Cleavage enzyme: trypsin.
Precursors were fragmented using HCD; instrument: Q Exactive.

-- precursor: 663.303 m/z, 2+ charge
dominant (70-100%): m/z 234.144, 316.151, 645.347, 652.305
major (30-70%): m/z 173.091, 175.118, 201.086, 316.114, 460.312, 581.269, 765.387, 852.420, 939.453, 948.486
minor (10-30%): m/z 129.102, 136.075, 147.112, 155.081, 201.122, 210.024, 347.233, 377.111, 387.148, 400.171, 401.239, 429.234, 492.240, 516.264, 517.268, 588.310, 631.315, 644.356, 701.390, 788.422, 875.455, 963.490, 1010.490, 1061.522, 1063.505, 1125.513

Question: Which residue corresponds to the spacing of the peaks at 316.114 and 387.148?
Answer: The step is 71.034; alanine (A) has residue mass 71.037 and matches it.

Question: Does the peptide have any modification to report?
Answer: Yes, this peptide carries oxidation on M10.

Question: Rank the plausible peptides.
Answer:
* AEDASSLASM(ox)TAR	near certain, 99%

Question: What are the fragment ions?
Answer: 175.118 (y1 +R), 581.269 (y5), 652.305 (y6 +A), 765.387 (y7 +L), 852.420 (y8 +S), 939.453 (y9 +S), 1010.490 (y10 +A), 1125.513 (y11 +D), 201.086 (b2 +AE), 316.114 (b3 +D), 387.148 (b4 +A), 517.268 (y5-CH4SO), 588.310 (y6-CH4SO), 701.390 (y7-CH4SO), 788.422 (y8-CH4SO), 875.455 (y9-CH4SO), 1061.522 (y11-CH4SO), 173.091 (a2), 201.122 (SL internal)